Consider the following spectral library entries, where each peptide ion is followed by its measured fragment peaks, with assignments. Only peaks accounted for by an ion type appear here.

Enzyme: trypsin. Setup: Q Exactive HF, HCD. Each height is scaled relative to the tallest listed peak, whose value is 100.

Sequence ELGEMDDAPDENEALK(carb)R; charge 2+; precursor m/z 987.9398
175.12  34 = y1; 187.07  50 = int(GE); 215.14  14 = a2; 225.12  15 = b2-18; 243.13  4 = b2; 300.15  5 = b3; 318.11  7 = int(GEM); 346.22  11 = y2;
362.10  11 = int(MDD); 411.19  31 = b4-18; 429.20  12 = b4; 433.14  8 = int(GEMD); 459.30  5 = y3; 530.34  6 = y4; 542.23  6 = b5-18; 657.25  4 = b6-18;
675.26  4 = b6; 772.28  5 = b7-18; 773.43  6 = y6; 790.29  5 = b7; 902.47  7 = y7; 1096.54  4 = y9-18; 1097.52  58 = y9-17; 1114.55  100 = y9;
1168.55  12 = y10-17; 1185.58  26 = y10; 1283.59  6 = y11-17; 1300.60  15 = y11; 1398.61  15 = y12-17; 1415.64  20 = y12; 1529.65  7 = y13-17; 1546.66  7 = y13
Confidence: strong, 90%